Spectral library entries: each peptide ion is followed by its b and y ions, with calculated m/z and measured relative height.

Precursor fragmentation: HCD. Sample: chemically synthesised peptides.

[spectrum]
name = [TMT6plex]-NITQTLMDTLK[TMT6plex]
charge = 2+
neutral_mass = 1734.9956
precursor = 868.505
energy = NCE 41
344.213,100 = b1
376.276,52 = y1
457.297,38 = b2
489.360,17 = y2
558.345,26 = b3
590.407,36 = y3
686.403,25 = b4
705.434,13 = y4
787.451,24 = b5
836.475,13 = y5
900.535,10 = b6
949.559,8 = y6
1031.576,4 = b7
1050.607,7 = y7
1146.603,11 = b8
1178.665,2 = y8
1247.650,2 = b9
1279.713,4 = y9
1392.797,1 = y10

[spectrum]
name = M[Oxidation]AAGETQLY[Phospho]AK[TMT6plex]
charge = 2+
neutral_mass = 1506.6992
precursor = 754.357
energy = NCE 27
219.080,64 = b2
290.117,40 = b3
347.138,17 = b4
376.276,53 = y1
447.313,56 = y2
466.246,16 = y5++
476.181,32 = b5
516.770,22 = y6++
577.229,13 = b6
609.802,10 = y8++
645.321,51 = y9++
690.343,100 = y3
803.427,87 = y4
818.371,26 = b8
1032.533,81 = y6
1061.401,15 = b9
1218.597,51 = y8

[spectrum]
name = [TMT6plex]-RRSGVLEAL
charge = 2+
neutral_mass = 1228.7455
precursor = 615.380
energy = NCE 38
132.102,18 = y1
203.139,20 = y2
332.182,2 = y3
343.717,6 = b4++
386.271,8 = b1
393.251,9 = b5++
445.266,1 = y4
449.793,17 = b6++
514.314,100 = b7++
542.372,2 = b2
544.334,2 = y5
549.833,26 = b8++
785.494,1 = b5
844.489,8 = y8
898.578,1 = b6
1027.621,2 = b7

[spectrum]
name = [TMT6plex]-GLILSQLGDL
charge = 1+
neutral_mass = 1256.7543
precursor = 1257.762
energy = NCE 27
287.192,4 = b1
400.276,24 = b2
417.234,2 = y4
513.360,63 = b3
545.293,1 = y5
626.444,81 = b4
632.325,2 = y6
713.476,46 = b5
745.409,3 = y7
841.534,77 = b6
858.493,2 = y8
954.619,100 = b7
1011.640,32 = b8
1126.667,93 = b9

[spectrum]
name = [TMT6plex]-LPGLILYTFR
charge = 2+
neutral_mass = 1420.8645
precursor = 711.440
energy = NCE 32
175.119,8 = y1
322.187,1 = y2
343.254,67 = b1
423.235,1 = y3
497.328,1 = b3
540.316,3 = y9++
586.298,2 = y4
610.413,5 = b4
699.382,3 = y5
723.497,9 = b5
812.466,3 = y6
836.581,8 = b6
982.572,4 = y8
999.644,4 = b7
1079.625,100 = y9
1100.692,3 = b8
1247.760,2 = b9